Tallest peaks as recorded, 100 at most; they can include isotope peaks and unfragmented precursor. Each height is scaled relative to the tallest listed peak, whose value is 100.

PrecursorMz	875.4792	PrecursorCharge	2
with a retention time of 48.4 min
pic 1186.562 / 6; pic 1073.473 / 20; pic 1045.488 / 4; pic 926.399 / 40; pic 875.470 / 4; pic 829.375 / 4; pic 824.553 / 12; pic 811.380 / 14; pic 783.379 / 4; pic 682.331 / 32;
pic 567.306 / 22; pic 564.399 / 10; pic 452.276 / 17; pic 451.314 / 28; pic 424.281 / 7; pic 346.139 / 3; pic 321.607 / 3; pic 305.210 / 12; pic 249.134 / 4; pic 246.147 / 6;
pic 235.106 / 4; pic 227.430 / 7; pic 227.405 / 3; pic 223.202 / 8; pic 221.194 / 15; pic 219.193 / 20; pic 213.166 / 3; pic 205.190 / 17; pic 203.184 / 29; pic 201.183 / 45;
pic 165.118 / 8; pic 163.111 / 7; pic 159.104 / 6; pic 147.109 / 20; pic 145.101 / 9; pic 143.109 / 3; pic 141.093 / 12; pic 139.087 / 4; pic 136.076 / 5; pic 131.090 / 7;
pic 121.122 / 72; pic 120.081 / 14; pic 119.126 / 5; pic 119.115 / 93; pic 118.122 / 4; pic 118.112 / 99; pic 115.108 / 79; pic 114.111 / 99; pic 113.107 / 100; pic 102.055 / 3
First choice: [iTRAQ8plex]-FDDEN[Deamidated]FILK[iTRAQ8plex] [very high, 99%]
Modifications: an iTRAQ 8-plex tag on the N-terminus, deamidation on N5 and an iTRAQ 8-plex tag on K9; Explained intensity: 73%; Cleavages seen: 8 of 8; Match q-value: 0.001; Neutral mass: 1748.944 Da; Order not fixed by the main ion series: none
Fragment annotation:
113.107 reporter ion
118.112 reporter ion
114.111 reporter ion
119.115 reporter ion
115.108 reporter ion
121.122 reporter ion
926.399 b5
682.331 b3
451.314 y1
567.306 b2
1073.473 b6
452.276 b1
811.380 b4
305.210 whole tag
824.553 y4
564.399 y2
424.281 a1
1186.562 b7
118.122 reporter ion
783.379 a4
102.055 immonium E

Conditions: Sample origin: Capra hircus. Ovarian proteins extracted, trypsin digested, iTRAQ labelled and pooled; Easy-nLC 1200 C18 nano-LC (60 min gradient) coupled to Orbitrap Exploris 480, nano-ESI positive, data-dependent acquisition with HCD. Experimental condition: strain: Anhui white goat; material: ovary; itraq mix: prepubertal and pubertal ovaries. Cleavage enzyme: trypsin.